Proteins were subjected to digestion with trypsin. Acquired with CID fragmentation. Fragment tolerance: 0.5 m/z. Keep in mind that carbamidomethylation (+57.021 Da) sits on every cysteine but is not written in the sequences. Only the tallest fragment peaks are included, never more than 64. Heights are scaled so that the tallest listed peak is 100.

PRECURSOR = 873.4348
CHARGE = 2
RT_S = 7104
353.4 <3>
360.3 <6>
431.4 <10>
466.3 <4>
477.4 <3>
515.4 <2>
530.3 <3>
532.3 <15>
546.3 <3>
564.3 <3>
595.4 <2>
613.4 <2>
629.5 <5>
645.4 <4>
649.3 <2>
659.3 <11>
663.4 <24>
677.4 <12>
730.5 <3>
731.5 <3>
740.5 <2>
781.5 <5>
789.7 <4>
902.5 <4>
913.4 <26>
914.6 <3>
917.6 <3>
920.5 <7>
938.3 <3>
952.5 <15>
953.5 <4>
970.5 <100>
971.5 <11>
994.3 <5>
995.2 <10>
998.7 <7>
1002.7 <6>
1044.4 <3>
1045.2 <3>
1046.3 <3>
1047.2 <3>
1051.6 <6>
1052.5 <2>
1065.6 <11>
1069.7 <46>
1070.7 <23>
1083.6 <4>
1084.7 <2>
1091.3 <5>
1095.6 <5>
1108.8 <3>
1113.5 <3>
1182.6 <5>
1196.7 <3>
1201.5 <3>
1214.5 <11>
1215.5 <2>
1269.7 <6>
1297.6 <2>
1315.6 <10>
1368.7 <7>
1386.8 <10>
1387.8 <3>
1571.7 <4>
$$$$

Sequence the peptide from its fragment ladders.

Precursor neutral mass is 1744.855 Da (m/z 873.4348, charge state 2+).

y-ion series, C-terminus onward, starting at 19.018 (water plus a proton):
y? 360.3: +341.3 = an unresolved gap
y? 431.4: +71.1 = A
y? 532.3: +100.9 = T
y? 663.4: +131.1 = M
y? 913.4: +250.0 = a gap that may be H + L/I, or S + Y (this step gives no order)
y? 970.5: +57.1 = G
y? 1069.7: +99.2 = V
y? 1182.6: +112.9 = L/I
y? 1269.7: +87.1 = S
Beyond the last y ion, up to the whole peptide (MH+): 476.2 = an unresolved gap

b ions in order from the N-terminus, measured from a proton (1.007):
b? 477.4: +476.4 = an unresolved gap
b? 564.3: +86.9 = S
b? 677.4: +113.1 = L/I
b? 920.5: +243.1 = a gap that may be D + K/Q, or E + N, or G + W, or R + S (this step gives no order)
b? 1083.6: +163.1 = Y
b? 1214.5: +130.9 = M
b? 1315.6: +101.1 = T
b? 1386.8: +71.2 = A
b? 1571.7: +184.9 = a gap that may be A + N, or G + K/Q (this step gives no order)
Subtracting water and the last b ion from MH+: 156.2 = R

Joining the ladders at b 920.5 and y 913.4: 87.0 = S

Partial sequence: <476.4>SLVGSYMTA<184.9>R. L stands for leucine or isoleucine, which have the same mass.

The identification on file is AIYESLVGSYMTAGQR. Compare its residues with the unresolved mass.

476.4: AIYE, 476.227 by calculation
184.9: GQ, 185.080 by calculation
Whole peptide: calculated 1744.845 Da, measured 1744.855.

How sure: 0.99
Ion assignments: y3 at 360.3, y4 at 431.4, b4 at 477.4, y5-NH3 at 515.4, y5 at 532.3, b5-H2O at 546.3, b5 at 564.3, y6-H2O at 645.4, b6-H2O at 659.3, y6 at 663.4, b6 at 677.4, y14++ at 781.5, b9-H2O at 902.5, y8 at 913.4, y8 isotope at 914.6, b9 at 920.5, y9-H2O at 952.5, y9 at 970.5, y9 isotope at 971.5, y10-H2O at 1051.6, b10-H2O at 1065.6, y10 at 1069.7, y10 isotope at 1070.7, b10 at 1083.6, b10 isotope at 1084.7, y11 at 1182.6, b11-H2O at 1196.7, b11 at 1214.5, b11 isotope at 1215.5, y12 at 1269.7, b12-H2O at 1297.6, b12 at 1315.6, b13-H2O at 1368.7, b13 at 1386.8, b13 isotope at 1387.8, b15 at 1571.7